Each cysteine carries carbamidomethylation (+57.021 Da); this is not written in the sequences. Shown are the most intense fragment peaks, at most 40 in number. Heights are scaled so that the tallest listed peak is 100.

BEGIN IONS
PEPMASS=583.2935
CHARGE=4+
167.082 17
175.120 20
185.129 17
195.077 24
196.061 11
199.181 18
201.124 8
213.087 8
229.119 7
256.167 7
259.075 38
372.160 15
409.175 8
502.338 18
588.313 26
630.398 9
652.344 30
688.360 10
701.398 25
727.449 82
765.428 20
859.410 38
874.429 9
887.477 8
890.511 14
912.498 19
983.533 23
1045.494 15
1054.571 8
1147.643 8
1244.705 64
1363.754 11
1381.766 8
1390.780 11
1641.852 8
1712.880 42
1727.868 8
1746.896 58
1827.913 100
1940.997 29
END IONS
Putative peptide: EM(+15.99)LLDAMEHPEKYPQLTIR
Conf.: very high
Not ruled out: none in contention
Modified residues: oxidation on M2
Molecular formula: C102H164N26O32S2
Error: +0.1 ppm
Share of listed intensity explained: 55%
Backbone bonds with an ion: 12 of 18
Stretches of unproven order: E1-L3, M7-E8, E11-K12, L16-I18
Fragment annotation: 175.120 is y1, 201.124 is internal LD-CO, 213.087 is b2-CH4SO, 229.119 is internal LD, 259.075 is b2-H2O, 372.160 is b3-H2O, 502.338 is y4, 630.398 is y5, 727.449 is y6, 890.511 is y7, 1147.643 is y9, 1244.705 is y10, 1363.754 is y11-H2O, 1381.766 is y11, 1641.852 is y13, 1712.880 is y14, 1827.913 is y15, 1940.997 is y16

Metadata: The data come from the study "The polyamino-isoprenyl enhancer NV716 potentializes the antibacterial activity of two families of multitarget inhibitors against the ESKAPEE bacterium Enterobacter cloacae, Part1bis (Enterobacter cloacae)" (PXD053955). Taxon: Enterobacter cloacae. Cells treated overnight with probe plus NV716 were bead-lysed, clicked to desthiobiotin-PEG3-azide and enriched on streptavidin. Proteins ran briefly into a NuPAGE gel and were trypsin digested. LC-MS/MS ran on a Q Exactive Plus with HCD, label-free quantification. Recorded for this sample: strain: ATCC 23355; material: cell lysate; extract: streptavidin enrichment of click-labelled proteins. The enzyme used for digestion was trypsin. Acquired on Q Exactive Plus. The peak lists were processed by MaxQuant, which moves fragments of known charge to their 1+ m/z.